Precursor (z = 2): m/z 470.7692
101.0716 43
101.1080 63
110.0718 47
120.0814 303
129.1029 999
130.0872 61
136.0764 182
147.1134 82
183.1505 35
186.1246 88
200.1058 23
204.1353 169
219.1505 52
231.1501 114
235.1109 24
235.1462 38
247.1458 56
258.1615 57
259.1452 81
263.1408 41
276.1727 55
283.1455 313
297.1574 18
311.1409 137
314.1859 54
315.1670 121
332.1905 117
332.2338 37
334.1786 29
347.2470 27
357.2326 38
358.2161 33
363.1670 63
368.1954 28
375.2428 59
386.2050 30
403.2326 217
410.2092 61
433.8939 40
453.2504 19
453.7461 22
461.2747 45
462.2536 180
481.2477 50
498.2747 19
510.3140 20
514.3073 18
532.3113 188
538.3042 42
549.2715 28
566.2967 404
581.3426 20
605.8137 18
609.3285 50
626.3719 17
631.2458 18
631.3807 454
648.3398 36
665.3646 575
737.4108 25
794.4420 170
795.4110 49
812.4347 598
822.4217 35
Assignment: KFVYAQGK
Estimated confidence: very high, 99%
PTMs: none | Precursor mass error: +6.4 ppm | Matched intensity: 74% | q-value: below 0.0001 | Protein match: Conserved domain protein (DEACI_1079, A0A8S0XAX0) | Residues: 29-36 | Stretches of unproven order: none
Identified fragments:
- 147.1134: y1
- 204.1353: y2
- 332.1905: y3
- 403.2326: y4
- 566.2967: y5
- 665.3646: y6
- 812.4347: y7
- 276.1727: b2
- 375.2428: b3
- 538.3042: b4
- 129.1029: y1-H2O
- 130.0872: y1-NH3
- 186.1246: y2-H2O
- 314.1859: y3-H2O
- 315.1670: y3-NH3
- 386.2050: y4-NH3
- 549.2715: y5-NH3
- 648.3398: y6-NH3
- 795.4110: y7-NH3
- 258.1615: b2-H2O
- 259.1452: b2-NH3
- 357.2326: b3-H2O
- 358.2161: b3-NH3
- 101.1080: a1
- 347.2470: a3
- 510.3140: a4
- 462.2536: parent-NH3^2
- 200.1058: int(AQ)
- 219.1505: int(FV-CO)
- 235.1109: int(YA)
- 235.1462: int(VY-CO)
- 247.1458: int(FV)
- 263.1408: int(VY)
- 334.1786: int(VYA)
- 363.1670: int(YAQ)
- 410.2092: int(FVY)
- 481.2477: int(FVYA)
- 101.0716: imm. Q
- 120.0814: imm. F
- 136.0764: imm. Y

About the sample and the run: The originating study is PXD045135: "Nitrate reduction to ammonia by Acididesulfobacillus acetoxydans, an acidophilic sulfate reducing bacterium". The biological source of the sample is Acididesulfobacillus acetoxydans. Recorded for this sample: strain: DSM 29876; material: cells; medium: anoxic basal medium with glycerol and yeast extract; time: mid-exponential phase; treatment: nitrate as electron acceptor (20 mM nitrate). Protease used: trypsin. Mass spectrometer: Orbitrap Exploris 480. Fragmentation method: HCD.